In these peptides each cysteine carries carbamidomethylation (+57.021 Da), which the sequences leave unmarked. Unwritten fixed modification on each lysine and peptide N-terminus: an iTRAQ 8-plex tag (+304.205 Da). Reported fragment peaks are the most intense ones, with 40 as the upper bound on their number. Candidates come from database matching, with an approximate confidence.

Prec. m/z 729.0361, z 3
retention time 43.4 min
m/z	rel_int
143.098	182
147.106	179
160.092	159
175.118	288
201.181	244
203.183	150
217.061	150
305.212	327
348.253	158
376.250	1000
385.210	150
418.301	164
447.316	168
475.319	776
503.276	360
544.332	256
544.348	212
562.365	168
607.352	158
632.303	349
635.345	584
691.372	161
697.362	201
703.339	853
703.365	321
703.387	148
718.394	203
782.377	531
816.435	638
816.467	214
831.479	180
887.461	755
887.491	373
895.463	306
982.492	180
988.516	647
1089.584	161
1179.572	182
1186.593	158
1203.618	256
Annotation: {"175.118": "y1", "305.212": "cleaved tag", "348.253": "a1", "376.250": "b1", "447.316": "a2", "475.319": "b2", "503.276": "y4", "607.352": "a3", "632.303": "y5", "635.345": "b3", "703.339": "y6", "782.377": "b4", "816.435": "y7", "887.461": "y8", "895.463": "b5", "982.492": "b6", "988.516": "y9", "1089.584": "y10", "1179.572": "b8-H2O", "1186.593": "y11-NH3", "1203.618": "y11"}
Possible peptides:
- AVCM(+15.99)LSNTTAIAEAWAR (firm, 99%)
Modified residues: oxidation on M4 | Theoretical neutral mass: 2184.0974 Da | Error: -5.0 ppm | Share of listed intensity explained: 70% | Cleavages seen: 14 of 16 | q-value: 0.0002 | Residues the ladder does not order: A14-A16

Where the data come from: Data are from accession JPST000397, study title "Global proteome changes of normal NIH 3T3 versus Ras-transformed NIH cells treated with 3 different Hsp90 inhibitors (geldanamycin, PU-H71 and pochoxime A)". The origin of the sample is Mus musculus. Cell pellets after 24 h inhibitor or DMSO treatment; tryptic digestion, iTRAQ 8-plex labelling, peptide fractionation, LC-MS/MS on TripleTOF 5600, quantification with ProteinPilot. Experimental condition: material: cultured fibroblast cells; time: 24 h treatment; medium: DMEM with 10% fetal bovine serum; mixed in run: normal NIH-3T3 and Ras-transformed NIH-3T3 cells treated with vehicle (DMSO), geldanamycin, PU-H71 or pochoxime A. Proteins were subjected to digestion with trypsin. Acquisition instrument: TripleTOF 5600.